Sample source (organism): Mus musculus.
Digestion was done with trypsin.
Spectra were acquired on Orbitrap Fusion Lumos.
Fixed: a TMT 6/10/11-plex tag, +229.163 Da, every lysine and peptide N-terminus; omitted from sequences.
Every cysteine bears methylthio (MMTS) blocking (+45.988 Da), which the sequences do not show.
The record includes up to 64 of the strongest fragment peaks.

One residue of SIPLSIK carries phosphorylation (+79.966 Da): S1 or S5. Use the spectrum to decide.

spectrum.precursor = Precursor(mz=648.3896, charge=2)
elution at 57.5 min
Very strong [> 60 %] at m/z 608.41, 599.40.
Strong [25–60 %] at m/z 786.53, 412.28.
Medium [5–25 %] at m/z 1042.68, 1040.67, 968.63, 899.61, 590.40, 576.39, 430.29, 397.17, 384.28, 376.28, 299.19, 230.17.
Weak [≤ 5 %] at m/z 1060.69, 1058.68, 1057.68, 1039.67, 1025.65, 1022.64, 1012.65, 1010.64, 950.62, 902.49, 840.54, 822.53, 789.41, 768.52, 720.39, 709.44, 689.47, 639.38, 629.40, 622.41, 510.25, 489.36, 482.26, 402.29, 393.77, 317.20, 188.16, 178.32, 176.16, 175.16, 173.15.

The modification is located at S1, i.e. S[Phospho]IPLSIK. Checked against b1 at 397.17, y3 at 576.39 and y5 at 786.53: S1 fits, no fit for S5.

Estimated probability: 0.99
Peak identities: 230.17 is tag ion; 376.28 is y1; 393.77 is y5++; 397.17 is b1; 412.28 is b2-H3PO4; 482.26 is a2; 489.36 is y2; 510.25 is b2; 576.39 is y3; 599.40 is prec-H3PO4++; 622.41 is b4-H3PO4; 639.38 is prec-H2O++; 689.47 is y4; 709.44 is b5-H3PO4; 720.39 is b4; 768.52 is y5-H2O; 786.53 is y5; 789.41 is b5-H2O; 822.53 is b6-H3PO4; 899.61 is y6; 902.49 is b6-H2O